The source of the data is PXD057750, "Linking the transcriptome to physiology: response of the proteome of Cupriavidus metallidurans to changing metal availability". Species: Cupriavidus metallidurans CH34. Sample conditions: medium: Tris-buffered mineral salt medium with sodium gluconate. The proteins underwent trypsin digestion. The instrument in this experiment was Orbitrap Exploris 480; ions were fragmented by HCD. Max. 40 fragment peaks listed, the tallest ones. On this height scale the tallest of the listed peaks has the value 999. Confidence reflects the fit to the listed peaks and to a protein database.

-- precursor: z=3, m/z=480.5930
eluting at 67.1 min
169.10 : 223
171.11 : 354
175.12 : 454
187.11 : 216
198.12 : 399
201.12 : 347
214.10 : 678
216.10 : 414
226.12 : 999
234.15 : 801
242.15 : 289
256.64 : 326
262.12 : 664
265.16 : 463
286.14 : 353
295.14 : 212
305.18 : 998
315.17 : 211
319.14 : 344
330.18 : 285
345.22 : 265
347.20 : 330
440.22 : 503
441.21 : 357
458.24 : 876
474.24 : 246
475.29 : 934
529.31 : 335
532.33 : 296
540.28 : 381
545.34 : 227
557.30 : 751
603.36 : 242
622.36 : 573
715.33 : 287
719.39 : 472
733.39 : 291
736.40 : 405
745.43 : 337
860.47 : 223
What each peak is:
| m/z | ion |
|---|---|
| 171.11 | GL internal |
| 201.12 | y4-NH3++ |
| 216.10 | SQ internal |
| 226.12 | b2-NH3+ |
| 234.15 | y2+ |
| 242.15 | GLA internal |
| 262.12 | FN internal |
| 305.18 | y3+ |
| 315.17 | SQV internal |
| 319.14 | NFG internal |
| 330.18 | b3+ |
| 440.22 | b4-H2O+ |
| 441.21 | b4-NH3+ |
| 458.24 | b4+ |
| 474.24 | b8-H2O++ |
| 475.29 | y5+ |
| 529.31 | a5+ |
| 540.28 | b5-NH3+ |
| 557.30 | b5+ |
| 622.36 | y6+ |
| 736.40 | y7+ |
Suggested sequence: [Carbamidomethyl]-GKSQVFNFGLASK - likely, 65%; GK[Carbamidomethyl]SQVFNFGLASK - unlikely, 10%; something unlisted - unlikely, 25%
Neutral mass: 1438.757 Da